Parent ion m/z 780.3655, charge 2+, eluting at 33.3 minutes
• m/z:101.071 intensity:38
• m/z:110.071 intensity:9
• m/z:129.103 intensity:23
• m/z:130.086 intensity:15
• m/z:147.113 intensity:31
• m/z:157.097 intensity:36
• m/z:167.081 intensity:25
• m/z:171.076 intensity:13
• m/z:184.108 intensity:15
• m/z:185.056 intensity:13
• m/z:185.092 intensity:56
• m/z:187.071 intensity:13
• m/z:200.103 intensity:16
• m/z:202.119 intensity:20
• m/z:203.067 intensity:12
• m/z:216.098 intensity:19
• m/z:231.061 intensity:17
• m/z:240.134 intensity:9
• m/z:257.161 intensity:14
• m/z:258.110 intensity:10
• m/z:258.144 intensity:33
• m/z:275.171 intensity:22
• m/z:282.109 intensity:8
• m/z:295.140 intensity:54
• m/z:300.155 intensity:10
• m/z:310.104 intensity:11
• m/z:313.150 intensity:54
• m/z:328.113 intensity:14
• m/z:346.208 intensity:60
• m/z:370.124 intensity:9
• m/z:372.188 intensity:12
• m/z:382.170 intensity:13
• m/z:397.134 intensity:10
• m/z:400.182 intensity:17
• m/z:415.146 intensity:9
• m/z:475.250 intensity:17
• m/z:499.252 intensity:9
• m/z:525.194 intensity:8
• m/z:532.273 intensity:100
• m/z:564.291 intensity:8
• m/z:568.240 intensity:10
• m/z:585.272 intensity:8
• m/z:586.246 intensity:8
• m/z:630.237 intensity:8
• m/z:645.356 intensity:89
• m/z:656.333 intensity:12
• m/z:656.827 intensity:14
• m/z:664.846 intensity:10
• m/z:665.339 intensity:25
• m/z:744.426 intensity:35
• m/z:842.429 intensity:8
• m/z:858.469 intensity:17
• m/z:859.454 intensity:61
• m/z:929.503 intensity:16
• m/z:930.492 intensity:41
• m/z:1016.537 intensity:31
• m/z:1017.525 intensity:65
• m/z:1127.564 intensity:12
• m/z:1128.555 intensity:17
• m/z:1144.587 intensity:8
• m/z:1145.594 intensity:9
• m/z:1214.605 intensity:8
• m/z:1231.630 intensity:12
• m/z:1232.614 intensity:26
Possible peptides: {"DDPSQSAN[Deamidated]VLGEAQK": "very high, 98%"}
PTMs: deamidation on N8
Intensity explained: 83%
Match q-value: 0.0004
From protein: Immunoglobulin G-binding protein A (spa, P38507)
Residues: 70-84
Observed mass: 1558.716 Da
Order not shown by the fragments: none
Marked peaks:
ion	m/z
imm Q	101.071
y1-H2O	129.103
y1-NH3	130.086
y1	147.113
PS-CO internal	157.097
PS-H2O internal	167.081
PS internal	185.092
AN[Deamidated] internal	187.071
AQ internal	200.103
a2	203.067
SQ internal	216.098
b2	231.061
y2-H2O	257.161
GEA internal	258.110
y2-NH3	258.144
y2	275.171
PSQ-H2O internal	295.140
LGE internal	300.155
b3-H2O	310.104
PSQ internal	313.150
b3	328.113
y3	346.208
b4-H2O	397.134
PSQS internal	400.182
b4	415.146
y4	475.250
b5-H2O	525.194
y5	532.273
y11-H2O^2	564.291
PSQSAN[Deamidated] internal	586.246
b6	630.237
y6	645.356
y13-H2O^2	656.333
y13-NH3^2	656.827
y13^2	665.339
y7	744.426
y8-NH3	842.429
y8	859.454
y9	930.492
y10	1017.525
y11-H2O	1127.564
y11-NH3	1128.555
y12-H2O	1214.605
y12	1232.614

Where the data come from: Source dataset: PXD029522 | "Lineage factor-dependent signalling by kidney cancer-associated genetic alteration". Origin (species): Homo sapiens. Experimental condition: material: cells; health: clear cell renal cell carcinoma; treatment: anti-HIF2A pull-down. Enzyme used for proteolysis: trypsin. MS/MS on Q Exactive, fragmentation by HCD.